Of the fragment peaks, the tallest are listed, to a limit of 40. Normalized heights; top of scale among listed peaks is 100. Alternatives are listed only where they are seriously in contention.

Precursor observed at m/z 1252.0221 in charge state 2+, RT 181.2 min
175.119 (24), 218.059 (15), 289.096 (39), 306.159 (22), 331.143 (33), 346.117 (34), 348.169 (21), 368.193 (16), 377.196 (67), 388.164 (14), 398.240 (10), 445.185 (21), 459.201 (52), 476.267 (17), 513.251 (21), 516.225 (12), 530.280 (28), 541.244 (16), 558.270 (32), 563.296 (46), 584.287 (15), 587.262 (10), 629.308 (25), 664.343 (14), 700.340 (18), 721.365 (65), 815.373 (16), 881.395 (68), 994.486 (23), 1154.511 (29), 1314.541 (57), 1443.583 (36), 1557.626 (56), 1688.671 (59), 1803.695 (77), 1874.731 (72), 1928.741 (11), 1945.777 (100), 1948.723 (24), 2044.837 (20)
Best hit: LGC(cam)QVAADMNEC(cam)C(cam)LC(cam)GTSVAMR (very high, 99%)
Modifications: carbamidomethylation on C3, carbamidomethylation on C12, carbamidomethylation on C13 and carbamidomethylation on C15 | Calculated mass: 2502.0252 Da | Explained intensity: 88% | Bond coverage: 19 of 21 | Measured neutral mass: 2502.030 Da | Residues whose order the peaks leave open: L1-C3
Ion assignments: 175.119 (y1), 218.059 (internal GC(cam)), 289.096 (internal C(cam)Q), 306.159 (y2), 331.143 (b3), 346.117 (internal GC(cam)Q), 377.196 (y3), 388.164 (internal C(cam)QV), 445.185 (internal GC(cam)QV), 459.201 (b4), 476.267 (y4), 541.244 (b5-NH3), 558.270 (b5), 563.296 (y5), 629.308 (b6), 664.343 (y6), 700.340 (b7), 721.365 (y7), 815.373 (b8), 881.395 (y8), 994.486 (y9), 1154.511 (y10), 1314.541 (y11), 1443.583 (y12), 1557.626 (y13), 1688.671 (y14), 1803.695 (y15), 1874.731 (y16), 1928.741 (y17-NH3), 1945.777 (y17), 2044.837 (y18)

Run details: organism=Homo sapiens. Experimental condition: strain: LoVo. How were the ions fragmented? By HCD.